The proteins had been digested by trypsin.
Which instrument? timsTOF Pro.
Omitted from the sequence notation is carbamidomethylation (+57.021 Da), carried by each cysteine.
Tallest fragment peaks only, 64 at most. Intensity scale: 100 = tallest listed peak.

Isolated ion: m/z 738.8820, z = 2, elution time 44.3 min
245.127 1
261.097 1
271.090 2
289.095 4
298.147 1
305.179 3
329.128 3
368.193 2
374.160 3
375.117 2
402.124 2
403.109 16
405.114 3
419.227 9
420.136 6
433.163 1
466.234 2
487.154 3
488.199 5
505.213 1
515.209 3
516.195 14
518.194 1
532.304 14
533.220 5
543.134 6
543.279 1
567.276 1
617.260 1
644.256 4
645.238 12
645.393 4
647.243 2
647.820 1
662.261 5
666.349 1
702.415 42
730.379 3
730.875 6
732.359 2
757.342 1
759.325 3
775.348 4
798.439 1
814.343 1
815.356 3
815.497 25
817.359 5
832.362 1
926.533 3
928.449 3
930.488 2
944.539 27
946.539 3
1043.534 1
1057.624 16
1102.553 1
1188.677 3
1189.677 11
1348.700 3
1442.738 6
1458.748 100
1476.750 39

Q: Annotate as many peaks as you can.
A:
- a(2), 261.097
- b(2)-H2O, 271.090
- b(2), 289.095
- y(3), 305.179
- b(3)-H2O, 402.124
- b(3)-NH3, 403.109
- y(4), 419.227
- b(3), 420.136
- b(4)-H2O, 515.209
- b(4)-NH3, 516.195
- y(5), 532.304
- b(4), 533.220
- b(5)-H2O, 644.256
- b(5)-NH3, 645.238
- y(6), 645.393
- b(5), 662.261
- y(7), 702.415
- b(6)-H2O, 757.342
- b(6), 775.348
- y(8), 815.497
- b(7), 832.362
- y(9)-H2O, 926.533
- y(9), 944.539
- y(10), 1057.624
- y(11), 1188.677
- y(12), 1348.700
- precursor, 1476.750

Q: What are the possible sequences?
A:
  QCMIELGILNSAK (very strong)

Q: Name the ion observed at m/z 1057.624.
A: The m/z 1057.624 peak is y(10), meaning the last 10 residues (IELGILNSAK), charge 1+.